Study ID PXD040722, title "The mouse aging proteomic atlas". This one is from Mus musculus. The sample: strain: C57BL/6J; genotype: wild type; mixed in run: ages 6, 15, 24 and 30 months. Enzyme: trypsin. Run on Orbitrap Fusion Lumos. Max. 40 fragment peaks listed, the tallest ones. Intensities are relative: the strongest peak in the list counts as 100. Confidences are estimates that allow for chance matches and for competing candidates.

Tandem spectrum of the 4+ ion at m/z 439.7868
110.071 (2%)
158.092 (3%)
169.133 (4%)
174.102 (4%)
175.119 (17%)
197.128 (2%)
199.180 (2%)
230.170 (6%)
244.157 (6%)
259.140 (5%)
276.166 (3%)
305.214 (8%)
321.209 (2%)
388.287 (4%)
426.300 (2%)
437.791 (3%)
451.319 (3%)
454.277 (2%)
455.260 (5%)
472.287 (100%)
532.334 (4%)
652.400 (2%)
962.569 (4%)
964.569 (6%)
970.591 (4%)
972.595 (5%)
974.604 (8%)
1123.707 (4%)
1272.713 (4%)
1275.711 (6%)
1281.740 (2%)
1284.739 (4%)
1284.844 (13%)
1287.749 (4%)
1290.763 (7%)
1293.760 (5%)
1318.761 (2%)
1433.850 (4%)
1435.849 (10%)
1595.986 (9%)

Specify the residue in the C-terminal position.
It is arginine (R).

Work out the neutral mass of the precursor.
Mass (neutral) 1755.118 Da, computed as (m/z − 1.00728) × 4.

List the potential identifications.
[TMTpro]-K[TMTpro]K[TMTpro]DPVTR
Assignment confidence: fairly high, 95%

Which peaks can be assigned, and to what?
- y1-NH3, 158.092
- internal-PV-CO, 169.133
- y1, 175.119
- internal-PV, 197.128
- y2-NH3, 259.140
- y2, 276.166
- tag ion, 305.214
- y4-H2O, 454.277
- y4-NH3, 455.260
- y4, 472.287
- b3, 1284.844

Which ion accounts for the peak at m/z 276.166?
m/z 276.166: y2, the last 2 residues (TR), charge 1+.

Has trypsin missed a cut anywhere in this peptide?
2, located after K1 and K2.

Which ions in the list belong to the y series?
y1, y2 and y4.

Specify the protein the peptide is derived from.
Oxysterol-binding protein 1 (Osbp, Q3B7Z2), residues 773 to 779.